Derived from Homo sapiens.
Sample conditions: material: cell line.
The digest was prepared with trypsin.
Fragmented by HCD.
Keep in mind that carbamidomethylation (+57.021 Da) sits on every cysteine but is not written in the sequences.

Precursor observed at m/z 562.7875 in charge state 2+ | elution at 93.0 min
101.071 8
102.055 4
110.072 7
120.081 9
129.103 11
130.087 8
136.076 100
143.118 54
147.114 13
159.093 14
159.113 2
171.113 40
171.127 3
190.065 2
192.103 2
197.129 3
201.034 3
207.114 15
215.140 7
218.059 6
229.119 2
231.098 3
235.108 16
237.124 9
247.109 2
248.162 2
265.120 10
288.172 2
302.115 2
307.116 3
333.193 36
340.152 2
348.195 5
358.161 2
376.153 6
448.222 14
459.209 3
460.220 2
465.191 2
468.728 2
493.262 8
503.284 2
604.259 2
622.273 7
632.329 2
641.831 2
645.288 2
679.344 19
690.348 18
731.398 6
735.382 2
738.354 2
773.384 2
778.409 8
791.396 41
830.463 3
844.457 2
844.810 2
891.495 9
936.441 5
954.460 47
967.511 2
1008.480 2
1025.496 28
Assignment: VAYTEIDWK
Posterior probability: 99%
Modifications: none
Theoretical neutral mass: 1123.5550 Da
Matched intensity: 76%
Bonds covered: 7 of 8
Species: Homo sapiens
Precursor neutral mass: 1123.560 Da
Order not shown by the fragments: E5-I6
Assignments: y1 = 147.114 | y2 = 333.193 | y3 = 448.222 | y5 = 690.348 | y6 = 791.396 | y7 = 954.460 | y8 = 1025.496 | b2 = 171.113 | y1-H2O = 129.103 | y1-NH3 = 130.087 | y6-H2O = 773.384 | y7-H2O = 936.441 | y7-H2O²⁺ = 468.728 | a2 = 143.118 | AY-CO internal = 207.114 | ID internal = 229.119 | TE internal = 231.098 | AY internal = 235.108 | YT-CO internal = 237.124 | YT-H2O internal = 247.109 | YT internal = 265.120 | DW internal = 302.115 | EID-H2O internal = 340.152 | EID internal = 358.161 | TEID internal = 459.209 | imm(E) = 102.055 | imm(Y) = 136.076 | imm(W) = 159.093